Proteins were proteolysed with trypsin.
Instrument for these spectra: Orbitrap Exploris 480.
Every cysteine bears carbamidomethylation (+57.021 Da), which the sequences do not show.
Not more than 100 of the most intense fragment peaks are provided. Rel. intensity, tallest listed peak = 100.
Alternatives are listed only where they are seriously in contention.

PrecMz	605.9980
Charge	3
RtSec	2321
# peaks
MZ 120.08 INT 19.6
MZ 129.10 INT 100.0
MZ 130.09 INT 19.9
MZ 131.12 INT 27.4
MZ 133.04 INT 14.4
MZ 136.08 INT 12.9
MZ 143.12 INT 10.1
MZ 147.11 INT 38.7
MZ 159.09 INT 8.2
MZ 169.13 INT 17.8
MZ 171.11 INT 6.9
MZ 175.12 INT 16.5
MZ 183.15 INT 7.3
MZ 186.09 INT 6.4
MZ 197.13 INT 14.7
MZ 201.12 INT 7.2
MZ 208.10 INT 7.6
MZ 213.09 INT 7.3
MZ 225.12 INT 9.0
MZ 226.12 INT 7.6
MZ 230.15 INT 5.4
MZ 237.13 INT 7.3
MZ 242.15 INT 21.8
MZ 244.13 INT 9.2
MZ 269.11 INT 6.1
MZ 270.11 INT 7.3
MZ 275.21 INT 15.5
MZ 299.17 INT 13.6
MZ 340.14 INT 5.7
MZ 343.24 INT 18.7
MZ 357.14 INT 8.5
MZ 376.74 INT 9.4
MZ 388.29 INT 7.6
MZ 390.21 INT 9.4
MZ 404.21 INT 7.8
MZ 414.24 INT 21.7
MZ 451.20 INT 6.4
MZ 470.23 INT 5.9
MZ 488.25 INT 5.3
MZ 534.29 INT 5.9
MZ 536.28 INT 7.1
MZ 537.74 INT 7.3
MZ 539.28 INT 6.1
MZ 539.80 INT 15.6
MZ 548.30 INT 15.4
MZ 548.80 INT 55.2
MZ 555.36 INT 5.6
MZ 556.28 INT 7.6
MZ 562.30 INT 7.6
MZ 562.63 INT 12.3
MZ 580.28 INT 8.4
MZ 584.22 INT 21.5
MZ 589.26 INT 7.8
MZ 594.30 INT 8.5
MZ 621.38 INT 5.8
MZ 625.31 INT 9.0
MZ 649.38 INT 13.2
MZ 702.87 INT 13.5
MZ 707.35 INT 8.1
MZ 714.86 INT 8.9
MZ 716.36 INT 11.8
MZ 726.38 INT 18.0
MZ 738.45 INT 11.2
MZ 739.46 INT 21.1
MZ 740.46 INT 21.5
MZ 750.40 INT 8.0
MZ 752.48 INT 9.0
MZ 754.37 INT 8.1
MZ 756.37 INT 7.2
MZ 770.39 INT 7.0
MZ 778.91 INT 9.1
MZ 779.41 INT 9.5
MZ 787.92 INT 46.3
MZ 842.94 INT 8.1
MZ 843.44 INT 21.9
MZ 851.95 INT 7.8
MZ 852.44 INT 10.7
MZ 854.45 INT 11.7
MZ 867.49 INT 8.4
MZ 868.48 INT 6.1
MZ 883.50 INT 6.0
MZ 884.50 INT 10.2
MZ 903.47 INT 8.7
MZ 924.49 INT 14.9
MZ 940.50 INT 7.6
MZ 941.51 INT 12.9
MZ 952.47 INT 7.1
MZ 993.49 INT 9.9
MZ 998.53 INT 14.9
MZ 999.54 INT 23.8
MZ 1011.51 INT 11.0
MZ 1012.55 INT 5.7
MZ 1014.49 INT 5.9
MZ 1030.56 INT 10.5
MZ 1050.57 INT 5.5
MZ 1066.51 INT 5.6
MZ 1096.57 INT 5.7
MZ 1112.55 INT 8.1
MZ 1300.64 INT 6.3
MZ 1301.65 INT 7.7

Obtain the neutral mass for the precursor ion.
1814.972 Da, where the mass equals 3 times (m/z − 1.00728).

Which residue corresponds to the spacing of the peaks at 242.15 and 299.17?
It works out to 57.02, which fits glycine (G) (residue mass 57.02).

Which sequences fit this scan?
1. IQGLMDKYDHNLLKK (prob. 99%)

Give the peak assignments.
129.10 = y1-H2O, 130.09 = y1-NH3, 136.08 = imm(Y), 147.11 = y1, 225.12 = b2-NH3, 242.15 = b2, 275.21 = y2, 299.17 = b3, 376.74 = y6^2, 388.29 = y3, 488.25 = internal-LMDK, 702.87 = y11^2, 750.40 = y12-H2O^2, 752.48 = y6, 779.41 = y13-NH3^2, 787.92 = y13^2, 842.94 = y14-H2O^2, 843.44 = y14-NH3^2, 851.95 = y14^2, 852.44 = y14^2 iso1, 1012.55 = y8-H2O, 1030.56 = y8

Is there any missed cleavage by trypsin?
Cleavage did not occur after K7 and K14; the total is 2.